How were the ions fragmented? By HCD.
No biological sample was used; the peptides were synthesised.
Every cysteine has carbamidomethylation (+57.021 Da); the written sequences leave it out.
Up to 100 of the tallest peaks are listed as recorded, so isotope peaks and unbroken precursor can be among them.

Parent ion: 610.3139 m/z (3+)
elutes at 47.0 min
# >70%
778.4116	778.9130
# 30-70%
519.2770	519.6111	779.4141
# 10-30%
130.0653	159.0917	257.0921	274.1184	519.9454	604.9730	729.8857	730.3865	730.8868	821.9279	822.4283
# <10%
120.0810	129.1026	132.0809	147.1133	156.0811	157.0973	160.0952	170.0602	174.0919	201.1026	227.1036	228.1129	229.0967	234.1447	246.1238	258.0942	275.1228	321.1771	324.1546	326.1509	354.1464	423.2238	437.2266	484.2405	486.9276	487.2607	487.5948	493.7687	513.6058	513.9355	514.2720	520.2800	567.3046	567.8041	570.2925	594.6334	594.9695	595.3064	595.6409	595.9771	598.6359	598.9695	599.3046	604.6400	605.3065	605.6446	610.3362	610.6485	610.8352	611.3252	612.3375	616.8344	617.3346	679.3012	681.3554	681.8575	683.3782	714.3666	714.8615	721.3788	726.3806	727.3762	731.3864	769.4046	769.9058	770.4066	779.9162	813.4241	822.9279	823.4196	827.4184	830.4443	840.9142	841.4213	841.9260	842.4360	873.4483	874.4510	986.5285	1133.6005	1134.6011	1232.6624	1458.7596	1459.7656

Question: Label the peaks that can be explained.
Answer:
| m/z | ion |
|---|---|
| 147.11 | y1 |
| 234.14 | y2 |
| 321.18 | y3 |
| 484.24 | y4 |
| 612.34 | y5 |
| 726.38 | y6 |
| 873.45 | y7 |
| 437.23 | y7^2 |
| 986.53 | y8 |
| 493.77 | y8^2 |
| 1133.60 | y9 |
| 567.30 | y9^2 |
| 1232.66 | y10 |
| 616.83 | y10^2 |
| 681.36 | y11^2 |
| 1458.76 | y12 |
| 729.89 | y12^2 |
| 486.93 | y12^3 |
| 778.41 | y13^2 |
| 519.28 | y13^3 |
| 821.93 | y14^2 |
| 274.12 | b2 |
| 129.10 | y1-18 |
| 595.31 | y5-17 |
| 721.38 | y12-17^2 |
| 769.40 | y13-18^2 |
| 246.12 | a2 |
| 604.64 | p-17^3 |
| 227.10 | int(PE) |
| 324.15 | int(PPE) |
| 423.22 | int(PPEV) |
| 570.29 | int(PPEVF) |
| 683.38 | int(PPEVFL) |
| 120.08 | immonium F |
| 159.09 | immonium W |
| 160.10 | immonium W 13C |
| 275.12 | b2 13C |
| 487.26 | y12^3 13C |
| 487.59 | y12^3 13C2 |
| 519.61 | y13^3 13C |
| 519.95 | y13^3 13C2 |
| 520.28 | y13^3 13C3 |
| 567.80 | y9^2 13C |
| 604.97 | p-17^3 13C |
| 605.31 | p-17^3 13C2 |
| 605.64 | p-17^3 13C3 |
| 617.33 | y10^2 13C |
| 681.86 | y11^2 13C |
| 730.39 | y12^2 13C |
| 730.89 | y12^2 13C2 |
| 731.39 | y12^2 13C3 |
| 769.91 | y13-18^2 13C |
| 770.41 | y13-18^2 13C2 |
| 778.91 | y13^2 13C |
| 779.41 | y13^2 13C2 |
| 779.92 | y13^2 13C3 |
| 822.43 | y14^2 13C |
| 822.93 | y14^2 13C2 |
| 874.45 | y7 13C |
| 1134.60 | y9 13C |
| 1459.77 | y12 13C |

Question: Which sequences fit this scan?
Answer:
1. WSPPEVFLFNKYSSK 0.99